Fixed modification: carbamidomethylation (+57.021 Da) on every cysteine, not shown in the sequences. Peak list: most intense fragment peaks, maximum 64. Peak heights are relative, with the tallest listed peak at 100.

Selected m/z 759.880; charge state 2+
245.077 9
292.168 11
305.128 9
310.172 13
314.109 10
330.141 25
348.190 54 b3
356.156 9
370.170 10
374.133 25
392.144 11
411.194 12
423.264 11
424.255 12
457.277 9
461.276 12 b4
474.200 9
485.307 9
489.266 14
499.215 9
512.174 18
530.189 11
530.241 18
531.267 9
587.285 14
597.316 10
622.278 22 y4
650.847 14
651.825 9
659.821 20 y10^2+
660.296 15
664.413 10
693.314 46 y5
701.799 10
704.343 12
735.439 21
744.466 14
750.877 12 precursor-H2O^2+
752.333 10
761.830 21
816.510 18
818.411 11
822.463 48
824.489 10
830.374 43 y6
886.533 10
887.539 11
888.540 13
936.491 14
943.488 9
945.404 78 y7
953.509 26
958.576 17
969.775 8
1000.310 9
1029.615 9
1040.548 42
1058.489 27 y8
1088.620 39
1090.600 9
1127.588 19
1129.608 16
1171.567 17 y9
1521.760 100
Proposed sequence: SIFLIDHAWTCR (prob. 0.99)
PTMs: only the fixed ones
Formula: C69H103N19O18S
Protein: Tubulin--tyrosine ligase-like protein 12 (TTLL12, Q14166)
Residues: 116-127
Protein's organism: Homo sapiens
Order not fixed by the main ion series: S1-I2, W9-R12

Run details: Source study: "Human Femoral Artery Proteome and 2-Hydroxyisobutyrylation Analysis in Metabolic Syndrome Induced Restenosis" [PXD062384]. The sample comes from Homo sapiens. The digesting enzyme was trypsin. Instrument used: timsTOF Pro. Peaks come from MaxQuant's processed lists, in which most multiply charged fragments are given as 1+.